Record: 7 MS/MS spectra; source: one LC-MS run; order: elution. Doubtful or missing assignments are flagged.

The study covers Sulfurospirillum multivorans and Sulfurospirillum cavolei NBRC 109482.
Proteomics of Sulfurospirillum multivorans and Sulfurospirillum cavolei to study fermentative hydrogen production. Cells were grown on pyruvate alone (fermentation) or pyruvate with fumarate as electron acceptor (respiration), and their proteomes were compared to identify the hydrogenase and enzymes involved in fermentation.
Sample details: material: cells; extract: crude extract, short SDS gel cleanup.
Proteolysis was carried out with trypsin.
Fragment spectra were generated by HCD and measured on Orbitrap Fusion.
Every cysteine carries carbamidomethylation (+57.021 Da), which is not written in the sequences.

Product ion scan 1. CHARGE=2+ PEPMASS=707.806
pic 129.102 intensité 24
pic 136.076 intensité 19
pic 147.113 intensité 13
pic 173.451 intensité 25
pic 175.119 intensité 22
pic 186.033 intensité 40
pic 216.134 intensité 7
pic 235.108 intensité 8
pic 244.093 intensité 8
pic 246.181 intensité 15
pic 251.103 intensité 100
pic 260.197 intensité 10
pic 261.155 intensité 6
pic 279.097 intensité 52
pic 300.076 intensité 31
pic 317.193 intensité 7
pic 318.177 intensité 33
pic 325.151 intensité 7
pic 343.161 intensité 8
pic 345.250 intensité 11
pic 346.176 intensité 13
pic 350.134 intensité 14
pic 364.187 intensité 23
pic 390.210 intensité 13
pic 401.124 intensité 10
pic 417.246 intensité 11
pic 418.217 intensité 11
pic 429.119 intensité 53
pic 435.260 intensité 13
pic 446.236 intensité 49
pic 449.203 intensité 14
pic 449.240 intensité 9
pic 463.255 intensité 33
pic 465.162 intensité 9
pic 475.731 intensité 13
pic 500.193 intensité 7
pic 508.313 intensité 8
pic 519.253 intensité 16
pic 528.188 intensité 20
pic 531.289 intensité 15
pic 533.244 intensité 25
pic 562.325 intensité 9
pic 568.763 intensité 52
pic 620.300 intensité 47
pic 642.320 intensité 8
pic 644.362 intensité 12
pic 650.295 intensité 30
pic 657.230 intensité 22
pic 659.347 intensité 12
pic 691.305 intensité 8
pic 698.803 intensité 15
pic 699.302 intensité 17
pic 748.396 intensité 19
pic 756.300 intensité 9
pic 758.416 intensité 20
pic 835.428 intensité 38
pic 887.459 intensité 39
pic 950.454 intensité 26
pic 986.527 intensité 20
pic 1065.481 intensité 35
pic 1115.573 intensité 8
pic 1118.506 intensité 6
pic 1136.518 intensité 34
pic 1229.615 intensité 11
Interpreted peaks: 175.119: y_1+; 390.210: y_3+; 519.253: y_4+; 620.300: y_5+; 748.396: y_6+; 835.428: y_7+; 418.217: y_7++; 950.454: y_8+; 475.731: y_8++; 1065.481: y_9+; 533.244: y_9++; 1136.518: y_10+; 568.763: y_10++; 650.295: y_11++; 279.097: b_2+; 350.134: b_3+; 465.162: b_4+; 1118.506: y_10-H2O+; 251.103: a_2+; 698.803: precursor-H2O++; 699.302: precursor-NH3++; 216.134: internal SK; 235.108: internal YA; 244.093: internal EN; 136.076: imm(Y)
Top hit: DYADDSKTENTR
ID confidence: 99%
Monoisotopic mass: 1413.6008 Da
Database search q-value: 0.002

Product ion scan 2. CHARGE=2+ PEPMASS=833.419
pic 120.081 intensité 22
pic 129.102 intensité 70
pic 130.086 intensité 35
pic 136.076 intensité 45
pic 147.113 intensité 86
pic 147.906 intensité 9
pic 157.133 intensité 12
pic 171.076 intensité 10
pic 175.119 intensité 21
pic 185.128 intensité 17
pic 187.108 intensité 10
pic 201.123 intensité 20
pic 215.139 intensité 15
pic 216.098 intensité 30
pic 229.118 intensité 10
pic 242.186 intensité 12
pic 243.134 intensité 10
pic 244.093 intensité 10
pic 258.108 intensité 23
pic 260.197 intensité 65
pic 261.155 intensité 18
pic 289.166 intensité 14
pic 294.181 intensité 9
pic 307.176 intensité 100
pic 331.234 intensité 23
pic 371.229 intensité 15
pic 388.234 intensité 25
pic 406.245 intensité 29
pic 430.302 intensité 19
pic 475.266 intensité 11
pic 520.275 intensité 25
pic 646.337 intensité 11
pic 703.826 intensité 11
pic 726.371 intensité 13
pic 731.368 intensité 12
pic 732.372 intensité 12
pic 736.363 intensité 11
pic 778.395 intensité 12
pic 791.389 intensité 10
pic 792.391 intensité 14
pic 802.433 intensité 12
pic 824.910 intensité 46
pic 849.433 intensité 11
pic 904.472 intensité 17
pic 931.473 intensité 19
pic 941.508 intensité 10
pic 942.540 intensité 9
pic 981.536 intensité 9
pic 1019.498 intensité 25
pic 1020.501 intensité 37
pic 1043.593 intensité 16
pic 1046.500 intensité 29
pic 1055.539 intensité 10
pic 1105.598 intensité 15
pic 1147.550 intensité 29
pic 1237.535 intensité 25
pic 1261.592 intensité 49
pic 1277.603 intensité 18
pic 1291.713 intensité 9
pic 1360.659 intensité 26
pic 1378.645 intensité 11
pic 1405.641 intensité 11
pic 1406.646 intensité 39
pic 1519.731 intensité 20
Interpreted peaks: 147.113: y_1+; 260.197: y_2+; 646.337: y_5+; 791.389: b_6+; 904.472: b_7+; 1019.498: b_8+; 1405.641: b_11+; 129.102: y_1-H2O+; 130.086: y_1-NH3+; 242.186: y_2-H2O+; 371.229: y_3-H2O+; 120.081: imm(F); 792.391: b_6+ 13C; 1020.501: b_8+ 13C; 1406.646: b_11+ 13C
Top hit: RFELNMLDEQELK as its M+1 isotope
ID confidence: 65%
Next best: RFELNMLDEQ[Deamidated]ELK (confidence 10%); another sequence or form (confidence 25%)
A deamidated peptide is hard to tell from a heavier isotope of the unmodified one.

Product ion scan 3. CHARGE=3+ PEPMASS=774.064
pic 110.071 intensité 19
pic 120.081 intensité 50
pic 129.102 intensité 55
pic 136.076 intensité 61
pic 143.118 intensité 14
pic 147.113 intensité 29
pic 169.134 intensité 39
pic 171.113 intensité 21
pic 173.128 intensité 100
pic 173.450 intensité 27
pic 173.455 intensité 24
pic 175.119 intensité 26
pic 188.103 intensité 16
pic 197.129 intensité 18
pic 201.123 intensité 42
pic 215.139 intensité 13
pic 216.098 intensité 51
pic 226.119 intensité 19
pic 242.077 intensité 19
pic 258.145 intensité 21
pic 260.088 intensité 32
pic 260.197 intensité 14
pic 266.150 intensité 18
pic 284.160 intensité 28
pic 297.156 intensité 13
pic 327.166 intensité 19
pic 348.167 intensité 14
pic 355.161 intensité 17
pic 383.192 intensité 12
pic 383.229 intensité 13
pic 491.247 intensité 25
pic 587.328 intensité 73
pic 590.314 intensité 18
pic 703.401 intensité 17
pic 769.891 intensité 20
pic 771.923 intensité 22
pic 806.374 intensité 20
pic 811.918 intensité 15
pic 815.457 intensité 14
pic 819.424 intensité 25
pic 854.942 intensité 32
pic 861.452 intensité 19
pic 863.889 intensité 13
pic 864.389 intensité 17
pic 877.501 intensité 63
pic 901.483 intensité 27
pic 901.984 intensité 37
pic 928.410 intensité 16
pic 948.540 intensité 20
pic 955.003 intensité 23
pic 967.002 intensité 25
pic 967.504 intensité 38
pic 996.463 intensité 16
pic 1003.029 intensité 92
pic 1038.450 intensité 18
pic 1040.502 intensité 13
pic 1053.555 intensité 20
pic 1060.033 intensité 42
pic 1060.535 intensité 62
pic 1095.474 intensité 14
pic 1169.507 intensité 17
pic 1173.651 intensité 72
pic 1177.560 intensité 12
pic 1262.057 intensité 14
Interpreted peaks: 147.113: y_1+; 260.197: y_2+; 815.457: y_15++; 901.483: y_17++; 967.002: y_18++; 1060.033: y_20++; 201.123: b_2+; 258.145: b_3+; 129.102: y_1-H2O+; 173.128: a_2+; 901.984: y_17++ 13C; 967.504: y_18++ 13C; 1060.535: y_20++ 13C
Top hit: SLGEMGDAISAEEKAKIEAELK as its M+1 isotope
ID confidence: 90%
Monoisotopic mass: 2318.1675 Da
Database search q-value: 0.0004

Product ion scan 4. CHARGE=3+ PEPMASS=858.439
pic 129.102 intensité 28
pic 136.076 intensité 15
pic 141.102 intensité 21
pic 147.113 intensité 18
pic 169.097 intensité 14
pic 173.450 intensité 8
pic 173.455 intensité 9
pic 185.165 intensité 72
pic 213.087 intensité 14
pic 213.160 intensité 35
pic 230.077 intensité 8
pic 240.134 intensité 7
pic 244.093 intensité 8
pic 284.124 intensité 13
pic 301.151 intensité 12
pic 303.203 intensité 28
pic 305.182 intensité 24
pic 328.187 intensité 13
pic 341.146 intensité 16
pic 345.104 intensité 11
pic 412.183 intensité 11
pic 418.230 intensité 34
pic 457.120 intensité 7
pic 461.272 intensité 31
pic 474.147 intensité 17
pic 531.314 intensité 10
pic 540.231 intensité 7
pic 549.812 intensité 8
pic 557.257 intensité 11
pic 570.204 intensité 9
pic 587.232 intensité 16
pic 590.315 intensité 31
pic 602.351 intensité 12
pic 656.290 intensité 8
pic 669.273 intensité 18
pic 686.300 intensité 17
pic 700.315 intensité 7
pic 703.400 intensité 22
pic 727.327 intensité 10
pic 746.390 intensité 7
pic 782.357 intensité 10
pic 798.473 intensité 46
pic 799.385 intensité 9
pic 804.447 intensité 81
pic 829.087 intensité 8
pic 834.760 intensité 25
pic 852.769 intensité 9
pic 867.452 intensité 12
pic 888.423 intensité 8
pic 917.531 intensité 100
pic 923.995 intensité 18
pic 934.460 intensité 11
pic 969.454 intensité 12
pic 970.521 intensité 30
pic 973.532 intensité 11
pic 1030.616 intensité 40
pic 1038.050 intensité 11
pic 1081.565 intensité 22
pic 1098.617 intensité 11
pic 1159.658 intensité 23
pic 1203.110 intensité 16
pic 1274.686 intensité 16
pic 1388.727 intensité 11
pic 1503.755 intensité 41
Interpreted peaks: 147.113: y_1+; 303.203: y_3+; 418.230: y_4+; 531.314: y_5+; 602.351: y_6+; 798.473: y_8+; 970.521: y_10+; 1098.617: y_11+; 549.812: y_11++; 746.390: y_14++; 867.452: y_16++; 923.995: y_17++; 973.532: y_18++; 1038.050: y_19++; 1081.565: y_20++; 1203.110: y_22++; 834.760: y_23+++; 169.097: b_2+; 284.124: b_3+; 412.183: b_4+; 727.327: b_7+; 969.454: b_9+; 888.423: b_16++; 129.102: y_1-H2O+; 141.102: a_2+; 852.769: precursor-NH3+++; 301.151: internal KGD; 341.146: internal PDQ; 656.290: internal PDQSEV; 136.076: imm(Y)
Top hit: APDQSEVIEITYEKGDPVALN[Deamidated]GVK
ID confidence: 99%
Monoisotopic mass: 2572.2908 Da
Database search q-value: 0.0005

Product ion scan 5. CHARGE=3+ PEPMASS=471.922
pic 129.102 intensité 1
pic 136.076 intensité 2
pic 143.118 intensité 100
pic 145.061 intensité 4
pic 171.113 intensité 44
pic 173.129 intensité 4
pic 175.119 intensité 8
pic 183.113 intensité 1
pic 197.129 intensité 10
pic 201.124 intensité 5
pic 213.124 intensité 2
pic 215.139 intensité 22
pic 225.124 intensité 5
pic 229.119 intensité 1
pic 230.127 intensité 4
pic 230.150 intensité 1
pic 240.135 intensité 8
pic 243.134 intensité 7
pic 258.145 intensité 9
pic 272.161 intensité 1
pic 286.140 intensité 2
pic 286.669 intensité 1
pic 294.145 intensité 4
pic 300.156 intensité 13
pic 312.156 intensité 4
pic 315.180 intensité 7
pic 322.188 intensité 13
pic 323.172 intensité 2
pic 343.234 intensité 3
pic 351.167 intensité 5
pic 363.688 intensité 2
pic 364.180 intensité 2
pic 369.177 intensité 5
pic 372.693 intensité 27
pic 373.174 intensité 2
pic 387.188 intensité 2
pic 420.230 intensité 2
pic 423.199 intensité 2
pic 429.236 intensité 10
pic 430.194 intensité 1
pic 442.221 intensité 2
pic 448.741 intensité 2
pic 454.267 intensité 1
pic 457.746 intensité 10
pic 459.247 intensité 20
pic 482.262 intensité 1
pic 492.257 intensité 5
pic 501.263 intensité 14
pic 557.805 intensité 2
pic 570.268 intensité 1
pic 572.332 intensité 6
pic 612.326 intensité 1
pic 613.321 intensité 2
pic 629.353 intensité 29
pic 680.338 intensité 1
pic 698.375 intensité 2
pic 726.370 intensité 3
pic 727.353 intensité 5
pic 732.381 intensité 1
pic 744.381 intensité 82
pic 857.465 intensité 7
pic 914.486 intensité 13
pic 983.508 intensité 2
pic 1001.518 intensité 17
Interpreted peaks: 175.119: y_1+; 322.188: y_2+; 459.247: y_3+; 230.127: y_3++; 572.332: y_4+; 286.669: y_4++; 629.353: y_5+; 315.180: y_5++; 744.381: y_6+; 372.693: y_6++; 857.465: y_7+; 429.236: y_7++; 914.486: y_8+; 457.746: y_8++; 1001.518: y_9+; 501.263: y_9++; 557.805: y_10++; 171.113: b_2+; 300.156: b_3+; 442.221: y_3-NH3+; 612.326: y_5-NH3+; 727.353: y_6-NH3+; 364.180: y_6-NH3++; 983.508: y_9-H2O+; 492.257: y_9-H2O++; 613.321: y_11-H2O++; 482.262: b_5-H2O+; 143.118: a_2+; 272.161: a_3+; 145.061: internal SG; 173.129: internal LS-CO; 183.113: internal LS-H2O; 201.124: internal LS; 215.139: internal LE-CO; 225.124: internal LE-H2O; 229.119: internal LN[Deamidated]; 240.135: internal LSG-H2O; 243.134: internal LE; 258.145: internal LSG; 286.140: internal GLN[Deamidated]; 373.174: internal SGLN[Deamidated]; 387.188: internal ELSG; 423.199: internal N[Deamidated]GIH
Top hit: GLELSGLN[Deamidated]GIHFR
ID confidence: 99%
Monoisotopic mass: 1412.7412 Da
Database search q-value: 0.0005

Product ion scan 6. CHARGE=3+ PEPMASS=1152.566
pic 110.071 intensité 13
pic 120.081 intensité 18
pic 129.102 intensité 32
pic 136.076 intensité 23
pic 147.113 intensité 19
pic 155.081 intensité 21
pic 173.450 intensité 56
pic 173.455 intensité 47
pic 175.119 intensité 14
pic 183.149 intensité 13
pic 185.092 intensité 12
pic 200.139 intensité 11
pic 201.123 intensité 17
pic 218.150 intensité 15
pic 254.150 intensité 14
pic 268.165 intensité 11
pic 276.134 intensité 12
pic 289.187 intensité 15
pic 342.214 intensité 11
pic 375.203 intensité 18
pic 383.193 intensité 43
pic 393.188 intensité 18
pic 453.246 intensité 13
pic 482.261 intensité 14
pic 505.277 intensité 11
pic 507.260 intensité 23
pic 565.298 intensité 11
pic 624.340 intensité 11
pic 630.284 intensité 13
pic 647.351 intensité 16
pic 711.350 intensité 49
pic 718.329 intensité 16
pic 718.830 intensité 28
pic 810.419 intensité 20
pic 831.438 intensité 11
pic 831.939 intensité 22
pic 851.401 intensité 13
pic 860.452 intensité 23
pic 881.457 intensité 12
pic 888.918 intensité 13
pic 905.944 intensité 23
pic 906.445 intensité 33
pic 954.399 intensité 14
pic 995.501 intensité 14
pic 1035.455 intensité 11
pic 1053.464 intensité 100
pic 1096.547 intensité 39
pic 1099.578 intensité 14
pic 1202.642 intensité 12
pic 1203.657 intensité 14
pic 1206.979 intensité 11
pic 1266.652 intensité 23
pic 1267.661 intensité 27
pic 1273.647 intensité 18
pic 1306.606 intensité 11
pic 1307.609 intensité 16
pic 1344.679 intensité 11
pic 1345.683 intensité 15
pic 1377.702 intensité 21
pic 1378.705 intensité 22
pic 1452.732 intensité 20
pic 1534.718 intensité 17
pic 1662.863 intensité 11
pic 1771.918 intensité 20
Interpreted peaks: 147.113: y_1+; 218.150: y_2+; 289.187: y_3+; 507.260: y_5+; 711.350: y_7+; 810.419: y_8+; 881.457: y_9+; 995.501: y_10+; 1096.547: y_11+; 1266.652: y_13+; 1662.863: y_17+; 393.188: b_4+; 954.399: b_9+; 1053.464: b_10+; 1306.606: b_13+; 718.329: b_14++; 1534.718: b_15+; 129.102: y_1-H2O+; 200.139: y_2-H2O+; 201.123: y_2-NH3+; 647.351: y_7-CH4SO+; 1035.455: b_10-H2O+; 155.081: internal PG; 254.150: internal VPG; 268.165: internal GPL; 276.134: internal GFA; 375.203: internal AVGF; 383.193: internal PGVE; 482.261: internal PGVEV; 110.071: imm(H); 120.081: imm(F); 136.076: imm(Y); 718.830: b_14++ 13C; 1267.661: y_13+ 13C; 1307.609: b_13+ 13C
Top hit: TPGHPEYGDVPGVEVTTGPLGQ[Deamidated]GITNAVGFAM[Oxidation]AAK
ID confidence: 85%
Next best: another sequence or form (confidence 15%)
Monoisotopic mass: 3454.6715 Da

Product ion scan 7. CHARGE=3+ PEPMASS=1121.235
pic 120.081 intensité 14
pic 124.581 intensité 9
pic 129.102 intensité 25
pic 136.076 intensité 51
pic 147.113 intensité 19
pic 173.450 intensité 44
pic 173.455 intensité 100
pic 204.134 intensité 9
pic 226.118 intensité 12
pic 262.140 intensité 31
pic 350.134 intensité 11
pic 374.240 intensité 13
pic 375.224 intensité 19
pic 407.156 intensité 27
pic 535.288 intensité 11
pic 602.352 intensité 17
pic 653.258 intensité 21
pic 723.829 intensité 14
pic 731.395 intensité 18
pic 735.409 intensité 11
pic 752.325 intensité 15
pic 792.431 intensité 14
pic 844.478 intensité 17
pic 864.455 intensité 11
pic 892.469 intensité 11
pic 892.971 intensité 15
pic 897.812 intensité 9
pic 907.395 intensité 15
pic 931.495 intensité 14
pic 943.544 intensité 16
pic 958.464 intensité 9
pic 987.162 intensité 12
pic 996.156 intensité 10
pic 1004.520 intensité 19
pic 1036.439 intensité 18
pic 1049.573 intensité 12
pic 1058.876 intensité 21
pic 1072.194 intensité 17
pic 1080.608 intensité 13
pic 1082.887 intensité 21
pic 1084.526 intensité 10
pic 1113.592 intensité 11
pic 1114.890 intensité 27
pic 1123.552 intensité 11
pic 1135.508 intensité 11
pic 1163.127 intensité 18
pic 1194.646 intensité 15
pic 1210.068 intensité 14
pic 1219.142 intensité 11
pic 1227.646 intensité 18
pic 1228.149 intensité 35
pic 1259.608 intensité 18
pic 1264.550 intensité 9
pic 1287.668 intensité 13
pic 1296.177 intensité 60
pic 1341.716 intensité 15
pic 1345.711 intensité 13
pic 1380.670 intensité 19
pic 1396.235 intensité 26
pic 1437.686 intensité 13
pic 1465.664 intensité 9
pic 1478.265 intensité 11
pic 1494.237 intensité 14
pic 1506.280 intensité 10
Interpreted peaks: 147.113: y_1+; 262.140: y_2+; 375.224: y_3+; 602.352: y_5+; 731.395: y_6+; 844.478: y_7+; 943.544: y_8+; 1080.608: y_9+; 1194.646: y_10+; 1341.716: y_11+; 735.409: y_12++; 792.431: y_13++; 892.469: y_15++; 1113.592: y_19++; 1163.127: y_20++; 1227.646: y_21++; 1296.177: y_22++; 1345.711: y_23++; 1396.235: y_24++; 1506.280: y_26++; 1004.520: y_26+++; 1058.876: y_27+++; 350.134: b_3+; 407.156: b_4+; 907.395: b_8+; 1036.439: b_9+; 1135.508: b_10+; 1264.550: b_11+; 129.102: y_1-H2O+; 1219.142: y_21-NH3++; 1287.668: y_22-NH3++; 653.258: b_6-H2O+; 752.325: b_7-H2O+; 723.829: b_13-H2O++; 1114.890: precursor-H2O+++; 120.081: imm(F); 136.076: imm(Y); 892.971: y_15++ 13C; 1228.149: y_21++ 13C
Top hit: DAYGYTVHEVESLIAENKFNHVLENLIDK as its M+1 isotope
ID confidence: 99%
Monoisotopic mass: 3359.6674 Da
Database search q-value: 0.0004